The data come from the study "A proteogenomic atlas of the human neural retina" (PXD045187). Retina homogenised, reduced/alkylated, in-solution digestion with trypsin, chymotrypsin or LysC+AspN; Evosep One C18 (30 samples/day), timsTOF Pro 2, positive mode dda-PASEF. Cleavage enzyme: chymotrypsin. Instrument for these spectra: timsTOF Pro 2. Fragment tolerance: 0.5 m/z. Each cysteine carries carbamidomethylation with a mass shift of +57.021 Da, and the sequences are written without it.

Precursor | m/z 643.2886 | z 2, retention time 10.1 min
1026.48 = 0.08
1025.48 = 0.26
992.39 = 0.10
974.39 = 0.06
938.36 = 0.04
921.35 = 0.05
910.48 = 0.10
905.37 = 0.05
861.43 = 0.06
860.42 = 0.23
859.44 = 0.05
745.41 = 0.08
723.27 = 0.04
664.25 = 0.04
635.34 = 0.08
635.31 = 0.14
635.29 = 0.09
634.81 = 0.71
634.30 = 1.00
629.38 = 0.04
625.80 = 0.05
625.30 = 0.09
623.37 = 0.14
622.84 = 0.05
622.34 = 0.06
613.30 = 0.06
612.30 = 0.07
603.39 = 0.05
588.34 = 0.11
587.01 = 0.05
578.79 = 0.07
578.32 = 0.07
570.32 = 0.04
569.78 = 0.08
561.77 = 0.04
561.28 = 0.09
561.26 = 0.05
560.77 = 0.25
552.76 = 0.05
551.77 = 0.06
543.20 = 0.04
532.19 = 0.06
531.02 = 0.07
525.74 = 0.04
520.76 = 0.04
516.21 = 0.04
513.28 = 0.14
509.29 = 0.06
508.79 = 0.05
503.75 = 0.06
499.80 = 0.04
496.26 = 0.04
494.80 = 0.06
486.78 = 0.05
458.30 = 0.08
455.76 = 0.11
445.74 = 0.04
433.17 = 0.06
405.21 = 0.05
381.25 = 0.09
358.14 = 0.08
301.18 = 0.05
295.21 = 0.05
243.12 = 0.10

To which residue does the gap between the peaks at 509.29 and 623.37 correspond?
Peak-to-peak difference 114.08; matches asparagine (N), residue mass 114.04.

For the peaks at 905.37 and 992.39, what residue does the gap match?
The gap amounts to 87.02; the matching residue is serine (S) at residue mass 87.03.

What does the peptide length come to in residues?
11 residues long.

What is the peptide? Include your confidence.
EMDGTENKSKF
Posterior probability: 99%

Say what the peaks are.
[(381.25, "y3"), (509.29, "y4"), (623.37, "y5"), (910.48, "y8"), (455.76, "y8++"), (1025.48, "y9"), (513.28, "y9++"), (578.79, "y10++"), (433.17, "b4"), (905.37, "b8"), (992.39, "b9"), (560.77, "b10++"), (243.12, "b2-H2O"), (358.14, "b3-H2O"), (516.21, "b5-H2O"), (974.39, "b9-H2O"), (405.21, "a4"), (634.30, "precursor-H2O++"), (1026.48, "y9 isotope")]

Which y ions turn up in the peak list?
y3, y4, y5, y8, y9 and y10.

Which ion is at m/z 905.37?
Identity of m/z 905.37: b8 - the first 8 residues (EMDGTENK), charge 1+.